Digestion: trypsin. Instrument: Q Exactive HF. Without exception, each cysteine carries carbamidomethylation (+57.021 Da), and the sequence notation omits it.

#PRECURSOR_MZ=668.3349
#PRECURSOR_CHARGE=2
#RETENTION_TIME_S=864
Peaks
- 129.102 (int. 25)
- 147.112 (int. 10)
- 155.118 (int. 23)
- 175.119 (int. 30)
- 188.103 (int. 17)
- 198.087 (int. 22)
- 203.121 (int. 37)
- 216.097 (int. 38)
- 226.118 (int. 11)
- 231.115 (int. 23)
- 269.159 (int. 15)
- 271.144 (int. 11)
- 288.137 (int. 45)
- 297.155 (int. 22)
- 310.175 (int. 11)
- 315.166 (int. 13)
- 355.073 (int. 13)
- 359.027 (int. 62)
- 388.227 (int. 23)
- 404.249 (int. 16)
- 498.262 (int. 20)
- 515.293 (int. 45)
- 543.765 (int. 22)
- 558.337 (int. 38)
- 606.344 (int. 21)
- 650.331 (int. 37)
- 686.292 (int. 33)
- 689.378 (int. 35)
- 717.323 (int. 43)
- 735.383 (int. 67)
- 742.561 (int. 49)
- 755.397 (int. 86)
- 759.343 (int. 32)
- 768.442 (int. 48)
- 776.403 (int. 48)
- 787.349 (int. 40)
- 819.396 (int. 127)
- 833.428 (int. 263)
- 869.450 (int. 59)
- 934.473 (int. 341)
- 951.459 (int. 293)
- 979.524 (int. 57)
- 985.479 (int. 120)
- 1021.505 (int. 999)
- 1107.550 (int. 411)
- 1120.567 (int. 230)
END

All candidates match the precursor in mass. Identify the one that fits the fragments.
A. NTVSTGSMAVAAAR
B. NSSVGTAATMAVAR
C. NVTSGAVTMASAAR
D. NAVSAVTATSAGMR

It is A, NTVSTGSMAVAAAR.

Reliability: 99%
Fragment matches: 175.119 y1, 388.227 y4, 558.337 y6, 689.378 y7, 776.403 y8, 833.428 y9, 934.473 y10, 1021.505 y11, 1120.567 y12, 216.097 b2, 315.166 b3, 198.087 b2-18, 297.155 b3-18, 188.103 a2